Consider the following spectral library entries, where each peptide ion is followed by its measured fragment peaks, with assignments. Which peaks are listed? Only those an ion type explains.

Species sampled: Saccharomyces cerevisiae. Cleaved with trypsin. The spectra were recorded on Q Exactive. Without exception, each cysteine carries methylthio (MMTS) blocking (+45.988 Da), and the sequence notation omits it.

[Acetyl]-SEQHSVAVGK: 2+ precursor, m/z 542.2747
[84.045, 11%] [Imm-E-18];[84.081, 41%] [Imm-K-17];[101.071, 14%] [Imm-Q];[101.107, 3%] [Imm-K];[102.055, 25%] [a1];
[110.071, 38%] [Imm-H];[129.102, 48%] [y1-18];[130.050, 10%] [b1];[130.086, 25%] [y1-17];[147.112, 33%] [y1];
[186.123, 24%] [y2-18];[187.107, 9%] [y2-17];[204.134, 100%] [y2];[225.097, 3%] [int. HS];[240.097, 5%] [int. EQ-18];
[241.081, 19%] [b2-18];[258.107, 3%] [int. EQ];[258.144, 9%] [int. SVA];[303.203, 28%] [y3];[349.201, 5%] [y7^2];
[374.237, 16%] [y4];[382.666, 5%] [b7-17^2];[404.226, 3%] [y8-18^2];[404.721, 10%] [y8-17^2];[473.305, 5%] [y5];
[496.213, 4%] [a4];[524.210, 29%] [b4];[560.340, 35%] [y6];[593.228, 9%] [b5-18];[594.217, 3%] [b5-17];
[611.241, 24%] [b5];[692.297, 25%] [b6-18];[697.393, 32%] [y7];[710.309, 22%] [b6];[763.323, 5%] [b7-18];
[781.345, 59%] [b7];[880.409, 11%] [b8];[937.427, 3%] [b9]
Confidence: 99%

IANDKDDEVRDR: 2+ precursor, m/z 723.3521
[175.119, 100%] [y1];[185.128, 14%] [b2];[290.146, 15%] [y2];[414.201, 15%] [b4];[516.755, 61%] [y8^2];
[657.321, 24%] [b6];[714.342, 16%] [precursor-18^2];[714.843, 49%] [precursor-17^2];[772.345, 19%] [b7]
Confidence: 99%

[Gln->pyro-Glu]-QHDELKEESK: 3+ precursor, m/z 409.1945
[86.097, 68%] [Imm-L/I];[88.040, 9%] [Imm-D];[101.071, 19%] [Imm-Q];[101.107, 6%] [Imm-K];[102.055, 13%] [Imm-E];
[110.071, 38%] [Imm-H];[129.102, 100%] [y1-18];[130.086, 25%] [y1-17];[147.112, 37%] [y1];[216.133, 8%] [y2-18];
[221.103, 21%] [a2];[234.144, 26%] [y2];[249.098, 25%] [b2];[345.174, 8%] [y3-18];[364.124, 23%] [b3];
[465.170, 10%] [a4];[489.244, 7%] [y8^2];[492.229, 18%] [y4];[493.166, 40%] [b4];[606.247, 11%] [b5];
[620.321, 7%] [y5]
Confidence: 99%

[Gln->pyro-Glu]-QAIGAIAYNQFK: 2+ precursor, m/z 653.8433
[120.081, 21%] [Imm-F];[129.102, 25%] [y1-18];[130.086, 12%] [y1-17];[136.075, 33%] [Imm-Y];[147.112, 13%] [y1];
[242.150, 9%] [int. AIG];[268.165, 15%] [a3];[294.181, 19%] [y2];[296.160, 37%] [b3];[353.181, 100%] [b4];
[396.223, 11%] [a5];[424.218, 39%] [b5];[536.286, 14%] [y4];[699.346, 29%] [y5];[770.379, 62%] [y6];
[883.463, 26%] [y7];[1011.521, 14%] [y9]
Confidence: 99%

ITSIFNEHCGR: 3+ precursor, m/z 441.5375
[110.071, 43%] [Imm-H];[120.080, 87%] [Imm-F];[161.091, 15%] [int. TS-28];[171.075, 8%] [int. TS-18];[173.128, 100%] [int. SI-28];
[175.118, 29%] [y1];[187.143, 69%] [a2];[189.086, 21%] [int. TS];[197.127, 12%] [b2-18];[201.123, 70%] [int. SI];
[215.138, 25%] [b2];[232.140, 15%] [y2];[259.601, 7%] [y4^2];[262.118, 13%] [int. FN];[284.159, 24%] [b3-18];
[381.138, 38%] [y3];[454.677, 38%] [y7^2];[511.217, 8%] [y8^2];[518.195, 53%] [y4];[554.734, 9%] [y9^2];
[629.223, 7%] [y5-18];[647.236, 33%] [y5];[744.248, 11%] [y6-17];[761.279, 64%] [y6];[891.325, 11%] [y7-17];
[908.346, 94%] [y7];[1021.428, 9%] [y8]
Confidence: 99%